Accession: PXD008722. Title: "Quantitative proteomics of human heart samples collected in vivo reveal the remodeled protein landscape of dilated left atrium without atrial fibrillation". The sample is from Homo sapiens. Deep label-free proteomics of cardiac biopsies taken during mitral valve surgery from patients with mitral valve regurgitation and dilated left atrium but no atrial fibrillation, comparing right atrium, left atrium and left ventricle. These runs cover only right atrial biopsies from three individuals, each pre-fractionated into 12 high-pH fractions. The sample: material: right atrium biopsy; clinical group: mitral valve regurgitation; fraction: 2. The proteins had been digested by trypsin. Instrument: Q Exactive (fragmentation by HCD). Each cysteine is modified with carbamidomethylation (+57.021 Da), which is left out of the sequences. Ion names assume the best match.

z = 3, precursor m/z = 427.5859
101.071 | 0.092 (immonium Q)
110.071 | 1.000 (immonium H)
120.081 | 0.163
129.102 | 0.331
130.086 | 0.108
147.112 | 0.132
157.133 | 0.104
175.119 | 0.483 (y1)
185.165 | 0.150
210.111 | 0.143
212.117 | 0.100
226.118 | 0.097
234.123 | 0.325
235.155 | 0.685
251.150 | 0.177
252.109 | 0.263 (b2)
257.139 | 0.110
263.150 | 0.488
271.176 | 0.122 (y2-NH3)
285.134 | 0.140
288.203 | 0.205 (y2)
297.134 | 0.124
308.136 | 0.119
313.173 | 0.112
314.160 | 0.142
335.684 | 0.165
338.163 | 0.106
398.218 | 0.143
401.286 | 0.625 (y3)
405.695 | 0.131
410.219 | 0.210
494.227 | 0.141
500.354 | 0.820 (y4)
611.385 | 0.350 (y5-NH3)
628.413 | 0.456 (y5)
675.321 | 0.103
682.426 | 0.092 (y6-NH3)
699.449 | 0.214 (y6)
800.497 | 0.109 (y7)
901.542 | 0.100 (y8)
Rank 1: HNKTTAQVLIR (firm)
Modified residues: none | Intensity explained: 51% | Bonds covered: 9 of 10 | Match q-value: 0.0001 | Taxon: Homo sapiens | Measured neutral mass: 1279.736 Da | Residues whose order the peaks leave open: H1-N2